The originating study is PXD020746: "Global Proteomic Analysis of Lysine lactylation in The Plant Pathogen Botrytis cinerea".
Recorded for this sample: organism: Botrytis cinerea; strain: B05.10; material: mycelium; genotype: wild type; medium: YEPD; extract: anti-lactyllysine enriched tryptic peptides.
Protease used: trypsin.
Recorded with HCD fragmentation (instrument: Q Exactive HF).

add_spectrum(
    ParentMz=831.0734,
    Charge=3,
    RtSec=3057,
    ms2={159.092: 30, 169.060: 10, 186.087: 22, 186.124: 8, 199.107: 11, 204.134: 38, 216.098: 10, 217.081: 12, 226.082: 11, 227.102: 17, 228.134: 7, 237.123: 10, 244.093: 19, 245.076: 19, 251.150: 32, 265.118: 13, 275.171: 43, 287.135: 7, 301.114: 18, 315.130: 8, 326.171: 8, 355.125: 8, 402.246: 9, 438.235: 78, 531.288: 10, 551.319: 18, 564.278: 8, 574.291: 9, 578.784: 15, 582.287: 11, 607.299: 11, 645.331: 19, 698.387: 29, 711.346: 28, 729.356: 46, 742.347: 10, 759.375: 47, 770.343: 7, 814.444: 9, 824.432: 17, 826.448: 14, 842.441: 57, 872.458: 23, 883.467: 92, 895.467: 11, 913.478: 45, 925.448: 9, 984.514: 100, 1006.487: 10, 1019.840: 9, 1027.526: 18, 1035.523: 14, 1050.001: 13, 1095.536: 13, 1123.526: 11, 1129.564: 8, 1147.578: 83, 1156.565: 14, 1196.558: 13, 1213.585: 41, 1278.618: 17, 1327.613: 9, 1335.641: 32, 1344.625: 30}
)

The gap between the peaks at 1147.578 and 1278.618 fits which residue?
The difference is 131.040, which corresponds to methionine (M), residue mass 131.040.

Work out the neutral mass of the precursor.
2490.198 Da, obtained as 3 × (m/z − 1.00728).

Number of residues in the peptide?
Length: 22 residues.

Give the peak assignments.
204.13 (y2 +GK); 275.17 (y3 +A); 438.24 (y4 +Y); 551.32 (y5 +I); 698.39 (y6 +F); 826.45 (y7 +Q); 883.47 (y8 +G); 984.51 (y9 +T); 1147.58 (y10 +Y); 574.29 (y10++); 1278.62 (y11 +M); 1335.64 (y12 +G); 251.15 (b2 +LH); 582.29 (b5 +TET); 729.36 (b6 +F); 842.44 (b7 +I); 913.48 (b8 +A); 1027.53 (b9 +N); 1156.57 (b10 +E); 578.78 (b10++); 1213.59 (b11 +G); 607.30 (b11++); 1344.63 (b12 +M); 186.12 (y2-H2O); 1129.56 (y10-H2O); 564.28 (b5-H2O); 711.35 (b6-H2O); 824.43 (b7-H2O); 895.47 (b8-H2O); 1196.56 (b11-NH3); 814.44 (a7); 186.09 (int. AN); 216.10 (int. NE-CO); 226.08 (int. NE-H2O); 237.12 (int. YT-CO); 244.09 (int. NE); 265.12 (int. YT); 287.14 (int. TGQ); 301.11 (int. NEG); 315.13 (int. ANE)

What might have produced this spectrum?
LHTETFIANEGMYTGQFIYAGK (very strong, 99%)

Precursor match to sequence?
Since the calculated m/z is 831.0703, the error works out to +3.8 ppm.

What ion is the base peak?
Ion: y9. m/z: 984.514. Corresponds to the last 9 residues (TGQFIYAGK), charge 1+.